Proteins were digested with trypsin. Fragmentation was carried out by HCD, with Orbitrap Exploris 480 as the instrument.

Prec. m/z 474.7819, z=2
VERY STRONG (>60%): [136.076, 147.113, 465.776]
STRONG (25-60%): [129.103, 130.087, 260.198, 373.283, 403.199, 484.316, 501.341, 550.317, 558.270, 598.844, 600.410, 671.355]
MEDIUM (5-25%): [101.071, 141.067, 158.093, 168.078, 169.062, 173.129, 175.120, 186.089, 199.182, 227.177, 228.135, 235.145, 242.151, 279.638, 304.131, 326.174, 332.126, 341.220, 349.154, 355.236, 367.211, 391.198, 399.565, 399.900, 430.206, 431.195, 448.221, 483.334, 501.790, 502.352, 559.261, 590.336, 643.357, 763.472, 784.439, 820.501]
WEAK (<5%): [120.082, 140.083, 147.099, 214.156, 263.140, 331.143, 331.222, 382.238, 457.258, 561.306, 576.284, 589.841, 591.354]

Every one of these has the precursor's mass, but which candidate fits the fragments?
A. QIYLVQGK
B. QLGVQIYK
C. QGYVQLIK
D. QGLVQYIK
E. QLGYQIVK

Choice C (QGYVQLIK). The b and y ion matches total 3 for A, 3 for B, 12 for C, 6 for D and 3 for E.

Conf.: 99%
Assigned peaks:
a1 101.071
y1-H2O 129.103
y1-NH3 130.087
Y immonium 136.076
y1 147.113
a2 158.093
b2-H2O 168.078
b2-NH3 169.062
b2 186.089
internal LI-CO 199.182
internal QL-CO 214.156
internal LI 227.177
internal VQ 228.135
internal YV-CO 235.145
internal QL 242.151
y2 260.198
internal YV 263.140
b3-H2O 331.143
b3-NH3 332.126
internal VQL 341.220
b3 349.154
internal QLI 355.236
y3 373.283
y6(2+) 382.238
internal YVQ 391.198
b4-H2O 430.206
b4-NH3 431.195
b4 448.221
precursor-H2O(2+) 465.776
y4-H2O 483.334
y4-NH3 484.316
y4 501.341
b5-H2O 558.270
b5-NH3 559.261
b5 576.284
y5 600.410
b6-H2O 671.355
y6 763.472
b7-H2O 784.439
y7 820.501